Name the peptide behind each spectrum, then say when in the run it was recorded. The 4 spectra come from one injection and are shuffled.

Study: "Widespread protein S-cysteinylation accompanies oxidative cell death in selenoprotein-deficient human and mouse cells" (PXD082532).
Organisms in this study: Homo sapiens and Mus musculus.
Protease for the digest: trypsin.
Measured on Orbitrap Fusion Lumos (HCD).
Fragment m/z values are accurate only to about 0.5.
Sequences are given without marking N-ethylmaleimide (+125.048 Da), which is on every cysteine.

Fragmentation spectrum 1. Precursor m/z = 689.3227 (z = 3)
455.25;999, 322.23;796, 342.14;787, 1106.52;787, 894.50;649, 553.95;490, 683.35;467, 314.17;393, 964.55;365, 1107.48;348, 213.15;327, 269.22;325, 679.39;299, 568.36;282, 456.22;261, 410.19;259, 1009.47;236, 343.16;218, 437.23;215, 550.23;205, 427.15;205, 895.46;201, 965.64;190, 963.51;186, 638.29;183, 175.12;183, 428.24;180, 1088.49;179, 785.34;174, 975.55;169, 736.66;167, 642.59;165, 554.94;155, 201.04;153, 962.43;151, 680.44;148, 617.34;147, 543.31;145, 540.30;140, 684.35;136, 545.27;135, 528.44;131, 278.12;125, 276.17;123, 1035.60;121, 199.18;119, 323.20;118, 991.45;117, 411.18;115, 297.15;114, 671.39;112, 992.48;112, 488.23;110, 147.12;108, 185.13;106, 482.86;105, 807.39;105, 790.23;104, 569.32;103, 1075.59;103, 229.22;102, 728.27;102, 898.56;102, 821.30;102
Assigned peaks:
175.12 y1 +R
322.23 y2 +F
437.23 y3 +D
550.23 y4 +L
679.39 y5 +E
807.39 y6 +Q
894.50 y7 +S
1009.47 y8 +D
1106.52 y9 +P
553.95 y9²⁺
342.14 b2 +CL
455.25 b3 +L
568.36 b4 +I
201.04 a1
314.17 a2
427.15 a3
540.30 a4
456.22 b3+i
569.32 b4+i
680.44 y5+i
895.46 y7+i
1107.48 y9+i
Peptide call: CLLIDYNPDSQELDFR
Certainty: 99%
Elution time: 114.3 minutes

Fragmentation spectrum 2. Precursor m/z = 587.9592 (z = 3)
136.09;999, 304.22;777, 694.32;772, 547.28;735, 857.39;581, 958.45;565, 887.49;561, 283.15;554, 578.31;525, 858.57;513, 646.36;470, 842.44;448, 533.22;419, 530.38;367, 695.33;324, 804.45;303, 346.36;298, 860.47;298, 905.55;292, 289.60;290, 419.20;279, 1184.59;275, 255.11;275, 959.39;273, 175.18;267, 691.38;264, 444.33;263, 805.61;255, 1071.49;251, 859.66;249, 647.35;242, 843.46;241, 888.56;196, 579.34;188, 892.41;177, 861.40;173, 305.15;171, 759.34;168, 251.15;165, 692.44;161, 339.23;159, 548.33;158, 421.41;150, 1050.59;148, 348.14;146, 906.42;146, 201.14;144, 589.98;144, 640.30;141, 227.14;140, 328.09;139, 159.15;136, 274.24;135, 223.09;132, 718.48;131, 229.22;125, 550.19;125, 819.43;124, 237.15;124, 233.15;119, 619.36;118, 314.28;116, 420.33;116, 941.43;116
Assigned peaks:
175.18 y1 +R
304.22 y2 +E
419.20 y3 +D
547.28 y4 +Q
274.24 y4²⁺
694.32 y5 +F
857.39 y6 +Y
958.45 y7 +T
1071.49 y8 +L
1184.59 y9 +L
328.09 b2 +CV
578.31 b4 +LH
289.60 b4²⁺
691.38 b5 +L
346.36 b5²⁺
804.45 b6 +L
905.55 b7 +T
941.43 y7-NH3
887.49 b7-H2O
444.33 b7-H2O²⁺
1050.59 b8-H2O
136.09 imm. Y
548.33 y4+i
579.34 b4+i
695.33 y5+i
888.56 b7-H2O+i
906.42 b7+i
959.39 y7+i
Peptide call: CVLHLLTYFQDER
Certainty: 99%
Elution time: 121.2 minutes

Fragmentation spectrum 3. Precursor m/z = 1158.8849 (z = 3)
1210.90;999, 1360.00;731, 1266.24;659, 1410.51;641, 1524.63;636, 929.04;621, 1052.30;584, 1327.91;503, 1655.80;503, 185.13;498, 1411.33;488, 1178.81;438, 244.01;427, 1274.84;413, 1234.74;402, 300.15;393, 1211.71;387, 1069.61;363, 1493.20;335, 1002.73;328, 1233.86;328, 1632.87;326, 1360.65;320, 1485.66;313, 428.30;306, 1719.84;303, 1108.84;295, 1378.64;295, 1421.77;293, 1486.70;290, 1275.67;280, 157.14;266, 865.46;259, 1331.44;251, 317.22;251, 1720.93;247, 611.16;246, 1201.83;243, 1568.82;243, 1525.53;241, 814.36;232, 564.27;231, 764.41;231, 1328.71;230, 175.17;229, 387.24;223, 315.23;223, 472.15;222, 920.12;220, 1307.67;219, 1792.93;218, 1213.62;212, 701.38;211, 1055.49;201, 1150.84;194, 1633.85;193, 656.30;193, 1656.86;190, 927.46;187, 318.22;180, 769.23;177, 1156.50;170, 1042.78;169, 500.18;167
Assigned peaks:
175.17 y1 +R
564.27 y4 +LM[+15.9949]E
764.41 y6 +SL
865.46 y7 +T
1069.61 y9 +GF
1156.50 y10 +S
1213.62 y11 +G
1485.66 y15
1632.87 y16 +F
1719.84 y17 +S
929.04 y18²⁺ +H
1002.73 y19²⁺ +F
1052.30 y20²⁺ +V
1108.84 y21²⁺ +L
1210.90 y23²⁺ +GF
1274.84 y24²⁺ +Q
1331.44 y25²⁺ +L
1360.00 y26²⁺ +G
1410.51 y27²⁺ +T
1524.63 y28²⁺ +C
185.13 b2 +LA
300.15 b3 +D
428.30 b4 +Q
656.30 b5 +C
814.36 b7 +TG
927.46 b8 +L
1055.49 b9 +Q
920.12 y18-H2O²⁺
1201.83 y23-H2O²⁺
157.14 a2 or y1-H2O
1486.70 y15+i
1633.85 y16+i
1720.93 y17+i
Peptide call: LADQCTGLQGFLVFHSFGGGTGSGFTSLLM[+15.9949]ER
Certainty: 99%
Elution time: 120.8 minutes

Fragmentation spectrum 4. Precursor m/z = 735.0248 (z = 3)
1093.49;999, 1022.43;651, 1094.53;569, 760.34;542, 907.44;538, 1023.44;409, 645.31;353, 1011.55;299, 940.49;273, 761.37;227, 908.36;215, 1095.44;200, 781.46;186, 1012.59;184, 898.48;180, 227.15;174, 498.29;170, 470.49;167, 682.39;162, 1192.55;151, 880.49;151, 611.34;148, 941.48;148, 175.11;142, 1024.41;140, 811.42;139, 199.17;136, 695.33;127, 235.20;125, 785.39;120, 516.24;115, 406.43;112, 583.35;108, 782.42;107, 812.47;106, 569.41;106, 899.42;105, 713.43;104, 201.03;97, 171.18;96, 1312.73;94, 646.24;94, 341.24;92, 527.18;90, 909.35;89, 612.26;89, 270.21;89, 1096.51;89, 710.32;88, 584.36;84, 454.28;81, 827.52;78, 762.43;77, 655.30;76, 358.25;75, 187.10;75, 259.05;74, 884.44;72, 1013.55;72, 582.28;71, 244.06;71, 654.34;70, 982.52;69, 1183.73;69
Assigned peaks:
175.11 y1 +R
516.24 y3 +CI
645.31 y4 +E
760.34 y5 +D
907.44 y6 +F
454.28 y6²⁺
1022.43 y7 +D
1093.49 y8 +A
1192.55 y9 +V
227.15 b2 +IL
583.35 b5 +LDQ
682.39 b6 +V
811.42 b7 +E
406.43 b7²⁺
940.49 b8 +E
1011.55 b9 +A
270.21 y2-H2O
498.29 y3-H2O
582.28 b11-H2O²⁺
713.43 b13-H2O²⁺
199.17 a2
654.34 a6
646.24 y4+i
908.36 y6+i
941.48 b8+i
1012.59 b9+i
1023.44 y7+i
1094.53 y8+i
Peptide call: ILLDQVEEAVADFDECIR
Certainty: 99%
Elution time: 128.1 minutes